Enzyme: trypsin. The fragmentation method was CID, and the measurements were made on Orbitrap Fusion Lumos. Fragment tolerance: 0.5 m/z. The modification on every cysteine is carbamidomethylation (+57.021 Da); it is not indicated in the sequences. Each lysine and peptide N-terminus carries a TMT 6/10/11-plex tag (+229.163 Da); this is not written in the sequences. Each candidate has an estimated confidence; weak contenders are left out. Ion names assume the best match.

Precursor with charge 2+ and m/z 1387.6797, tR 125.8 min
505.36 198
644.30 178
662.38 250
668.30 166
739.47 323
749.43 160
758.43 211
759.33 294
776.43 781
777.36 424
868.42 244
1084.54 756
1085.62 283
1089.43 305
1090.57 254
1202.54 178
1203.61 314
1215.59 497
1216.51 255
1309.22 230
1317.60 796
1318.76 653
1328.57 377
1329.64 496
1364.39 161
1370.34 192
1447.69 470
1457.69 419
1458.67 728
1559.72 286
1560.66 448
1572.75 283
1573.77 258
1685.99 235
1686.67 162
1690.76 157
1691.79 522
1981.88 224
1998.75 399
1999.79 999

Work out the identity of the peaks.
505.36 y2
668.30 y3
739.47 y4
868.42 y5
1084.54 y7
1215.59 y8
1328.57 y9
1457.69 y10
1572.75 y11
1685.99 y12
1998.75 y15
662.38 b4
776.43 b5
1089.43 b8
1202.54 b9
1317.60 b10
1559.72 b12
1690.76 b13
1981.88 y15-NH3
644.30 b4-H2O
758.43 b5-H2O
759.33 b5-NH3
777.36 b5 iso1
1085.62 y7 iso1
1090.57 b8 iso1
1216.51 y8 iso1
1318.76 b10 iso1
1573.77 y11 iso1

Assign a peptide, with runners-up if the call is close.
1. MTLSNPSELDELMSEEAYEK (0.99)

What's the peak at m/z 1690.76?
Ion b13 is the peak at m/z 1690.76: the first 13 residues (MTLSNPSELDELM), charge 1+.

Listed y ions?
y2, y3, y4, y5, y7, y8, y9, y10, y11, y12 and y15.